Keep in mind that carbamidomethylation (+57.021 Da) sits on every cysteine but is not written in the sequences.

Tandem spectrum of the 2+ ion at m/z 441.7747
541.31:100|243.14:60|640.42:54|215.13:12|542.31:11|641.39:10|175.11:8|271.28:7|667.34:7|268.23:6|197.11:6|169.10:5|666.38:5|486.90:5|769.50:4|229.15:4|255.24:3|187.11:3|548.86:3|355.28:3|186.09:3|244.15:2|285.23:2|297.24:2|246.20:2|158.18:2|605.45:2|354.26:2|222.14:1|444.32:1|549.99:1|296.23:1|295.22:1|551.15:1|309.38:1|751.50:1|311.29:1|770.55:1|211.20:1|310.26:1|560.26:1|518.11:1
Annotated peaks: 175.11 y1, 541.31 y5, 271.28 y5++, 640.42 y6, 769.50 y7, 243.14 b2, 215.13 a2, 542.31 y5 isotope, 641.39 y6 isotope, 770.55 y7 isotope
Likeliest peptide: IEVPLGVR - 99%
Modifications: none | Monoisotopic mass: 881.5335 Da | Mass error: +1.6 ppm | Matched intensity: 77% | Bond coverage: 4 of 7

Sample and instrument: Sample details: organism: Bdellovibrio bacteriovorus; material: cells; extract: sucrose gradient top fraction (soluble cytosolic proteins); method: LTQ Orbitrap Velos, CID, 120 min stepped gradient. Cleavage enzyme: trypsin. Precursor fragmentation: CID. Fragment m/z values are accurate only to about 0.5.